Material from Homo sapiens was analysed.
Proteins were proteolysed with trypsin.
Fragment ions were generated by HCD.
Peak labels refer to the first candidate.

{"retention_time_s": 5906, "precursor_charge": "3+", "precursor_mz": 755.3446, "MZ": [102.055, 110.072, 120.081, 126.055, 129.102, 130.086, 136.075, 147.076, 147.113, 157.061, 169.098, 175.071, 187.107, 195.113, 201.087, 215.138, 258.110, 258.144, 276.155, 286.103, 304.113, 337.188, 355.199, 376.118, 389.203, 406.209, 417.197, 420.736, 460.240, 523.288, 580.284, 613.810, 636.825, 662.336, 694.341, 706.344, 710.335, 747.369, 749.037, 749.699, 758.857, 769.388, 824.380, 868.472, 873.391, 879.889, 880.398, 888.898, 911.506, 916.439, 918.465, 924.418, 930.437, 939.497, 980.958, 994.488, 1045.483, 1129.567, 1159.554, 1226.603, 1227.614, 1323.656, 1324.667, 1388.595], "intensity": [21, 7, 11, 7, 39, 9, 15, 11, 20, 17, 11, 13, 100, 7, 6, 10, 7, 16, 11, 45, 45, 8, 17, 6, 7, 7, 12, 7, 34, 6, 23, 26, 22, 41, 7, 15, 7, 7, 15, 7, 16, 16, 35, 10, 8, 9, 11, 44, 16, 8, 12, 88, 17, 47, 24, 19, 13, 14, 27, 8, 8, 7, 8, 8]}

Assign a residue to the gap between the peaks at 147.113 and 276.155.
The interval measures 129.042 and matches glutamate (E), residue mass 129.043.

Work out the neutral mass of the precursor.
(m/z − 1.00728) × 3 = 2263.012 Da.

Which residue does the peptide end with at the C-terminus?
The residue is lysine (K).

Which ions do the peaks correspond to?
y1 +K (147.113), y2 +E (276.155), y4 +PS (460.240), y10 (1159.554), y10^2 (580.284), y11^2 +I (636.825), y12^2 +D (694.341), y13^2 +E (758.857), y14^2 +M (824.380), y15^2 +E (888.898), y16^2 +A (924.418), y17^2 +I (980.958), y18^2 +E (1045.483), b2 +SS (175.071), b3 +E (304.113), b4 +I (417.197), y1-H2O (129.102), y1-NH3 (130.086), y2-H2O (258.144), y15-H2O^2 (879.889), b2-H2O (157.061), b3-H2O (286.103), a2 (147.076), a4 (389.203), AE internal (201.087), MED internal (376.118), imm. E (102.055), y15-H2O^2 iso1 (880.398)

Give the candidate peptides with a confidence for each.
SSEIAEMEDIPSRTEEPSEK, probability 0.99

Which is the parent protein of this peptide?
Unconventional myosin-Va (MYO5A, Q9Y4I1), residues 1127 to 1146.

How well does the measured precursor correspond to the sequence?
With a calculated m/z of 755.3460, the error comes to -1.9 ppm.

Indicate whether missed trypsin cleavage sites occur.
1 in total, after R13.

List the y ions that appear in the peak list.
y1, y2, y4, y10, y11, y12, y13, y14, y15, y16, y17 and y18.